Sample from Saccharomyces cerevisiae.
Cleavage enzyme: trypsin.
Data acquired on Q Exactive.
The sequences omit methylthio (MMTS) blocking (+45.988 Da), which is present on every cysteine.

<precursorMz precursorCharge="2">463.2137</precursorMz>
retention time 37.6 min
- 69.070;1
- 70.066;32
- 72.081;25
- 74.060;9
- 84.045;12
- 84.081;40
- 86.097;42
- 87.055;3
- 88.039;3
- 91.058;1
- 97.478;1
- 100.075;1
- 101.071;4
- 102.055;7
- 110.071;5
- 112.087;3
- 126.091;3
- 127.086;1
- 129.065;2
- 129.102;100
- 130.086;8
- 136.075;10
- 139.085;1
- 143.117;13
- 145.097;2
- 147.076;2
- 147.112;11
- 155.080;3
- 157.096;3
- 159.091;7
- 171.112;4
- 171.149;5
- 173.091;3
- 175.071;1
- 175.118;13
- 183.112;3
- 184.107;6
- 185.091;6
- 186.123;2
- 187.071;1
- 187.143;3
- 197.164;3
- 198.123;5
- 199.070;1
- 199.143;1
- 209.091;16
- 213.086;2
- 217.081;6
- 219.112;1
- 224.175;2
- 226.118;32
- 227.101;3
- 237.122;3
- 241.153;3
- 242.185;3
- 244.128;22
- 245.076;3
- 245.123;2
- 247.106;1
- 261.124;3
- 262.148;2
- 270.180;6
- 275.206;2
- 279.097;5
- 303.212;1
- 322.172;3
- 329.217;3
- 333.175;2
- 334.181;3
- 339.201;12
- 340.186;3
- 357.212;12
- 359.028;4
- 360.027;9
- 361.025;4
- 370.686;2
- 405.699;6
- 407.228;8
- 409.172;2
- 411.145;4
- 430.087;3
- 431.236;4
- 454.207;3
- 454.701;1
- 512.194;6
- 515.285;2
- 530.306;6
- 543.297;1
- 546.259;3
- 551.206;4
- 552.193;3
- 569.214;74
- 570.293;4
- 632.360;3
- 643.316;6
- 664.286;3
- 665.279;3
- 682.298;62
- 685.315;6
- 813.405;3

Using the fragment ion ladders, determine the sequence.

Precursor at m/z 463.2137 and 2+, hence neutral mass 924.413 Da.

The y ladder begins at 19.018 (water plus a proton) and is read from the C-terminus:
y1 175.118: +156.100 = R
y2 262.148: +87.030 = S
y3 411.145: +148.997 = C(+45.99)
y4 512.194: +101.049 = T
y5 569.214: +57.020 = G
y6 682.298: +113.084 = L/I
The last y ion falls 243.12 short of MH+, which corresponds to a mass that would fit D + K, or R + S

b ladder from the N-terminus, baseline proton = 1.007:
b2 244.128: +243.121 = a mass that would fit D + K, or G + W, or R + S
b3 357.212: +113.084 = L/I
b5 515.285: +158.073 = a mass that would fit A + S, or G + T
MH+ minus water minus the last b ion: 392.12 = a gap, left open

Result: {243.121}LGTCSR, incomplete where a mass is shown. Read L as L or I.

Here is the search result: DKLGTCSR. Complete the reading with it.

- DK: calculated 243.122, observed 243.121
Peptide mass: 924.416 Da (calculated).

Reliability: 99%
Peak assignments:
imm(T) 74.060
imm(K-NH3) 84.081
imm(L/I) 86.097
a1 88.039
imm(R-NH3) 112.087
y1 175.118
b2-H2O 226.118
b2-NH3 227.101
b2 244.128
y2-NH3 245.123
y2 262.148
a3 329.217
b3-H2O 339.201
b3-NH3 340.186
b3 357.212
y7++ 405.699
y3 411.145
precursor-H2O++ 454.207
precursor-NH3++ 454.701
y4 512.194
b5 515.285
y5-H2O 551.206
y5-NH3 552.193
y5 569.214
y6-NH3 665.279
y6 682.298